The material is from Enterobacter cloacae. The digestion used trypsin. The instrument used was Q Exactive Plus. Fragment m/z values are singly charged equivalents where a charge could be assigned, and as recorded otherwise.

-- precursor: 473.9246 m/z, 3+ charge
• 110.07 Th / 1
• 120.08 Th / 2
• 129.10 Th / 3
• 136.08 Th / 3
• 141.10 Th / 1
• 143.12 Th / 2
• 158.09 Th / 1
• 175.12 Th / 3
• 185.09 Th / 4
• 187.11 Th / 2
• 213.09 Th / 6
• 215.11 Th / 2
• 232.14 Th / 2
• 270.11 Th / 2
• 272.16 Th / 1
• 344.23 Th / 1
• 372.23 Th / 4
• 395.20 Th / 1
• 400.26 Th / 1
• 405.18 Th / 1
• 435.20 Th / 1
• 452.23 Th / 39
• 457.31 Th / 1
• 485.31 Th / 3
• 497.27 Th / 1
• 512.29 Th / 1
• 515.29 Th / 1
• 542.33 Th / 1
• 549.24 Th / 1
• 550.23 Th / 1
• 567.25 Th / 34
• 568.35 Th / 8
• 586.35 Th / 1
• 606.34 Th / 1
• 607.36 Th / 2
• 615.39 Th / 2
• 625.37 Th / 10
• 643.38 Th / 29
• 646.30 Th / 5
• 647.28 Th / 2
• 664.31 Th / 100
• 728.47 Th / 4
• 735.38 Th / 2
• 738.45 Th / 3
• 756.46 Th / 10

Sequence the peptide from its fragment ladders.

A precursor at m/z 473.9246 with charge 3+ means a neutral mass of 1418.752 Da.

For the y series, read from the C-terminus and start from water plus a proton (19.018):
y1 175.12: +156.10 = R
y2 232.14: +57.02 = G
y3 395.20: +163.06 = Y
y4 452.23: +57.03 = G
y5 567.25: +115.02 = D
y6 664.31: +97.06 = P
Delta (MH+ - last y): 755.45 = a gap, not read here

b fragments, read from the N-terminus, starting with one proton (1.007):
b(n) 372.23: +371.22 = a gap, not read here
b(n) 485.31: +113.08 = L/I
b(n) 586.35: +101.04 = T
b(n) 643.38: +57.03 = G
b(n) 756.46: +113.08 = L/I

Putting the steps together: <371.22>LTGLPDGYGR. This is not a full sequence. I and L are not distinguished.

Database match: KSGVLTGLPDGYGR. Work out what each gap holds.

371.22 Da is KSGV, whose residues add up to 371.217.
Total: 1418.752 Da calculated, 1418.752 Da from the precursor.

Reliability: 99%
Assignments: 136.08: Imm-Y, 158.09: y1-17, 175.12: y1, 185.09: int. PD-28, 213.09: int. PD, 215.11: y2-17, 232.14: y2, 270.11: int. PDG, 272.16: int. LTG, 344.23: a4, 372.23: b4, 395.20: y3, 435.20: y4-17, 452.23: y4, 457.31: a5, 485.31: b5, 549.24: y5-18, 550.23: y5-17, 567.25: y5, 568.35: b6-18, 586.35: b6, 615.39: a7, 625.37: b7-18, 643.38: b7, 646.30: y6-18, 647.28: y6-17, 664.31: y6, 728.47: a8, 738.45: b8-18, 756.46: b8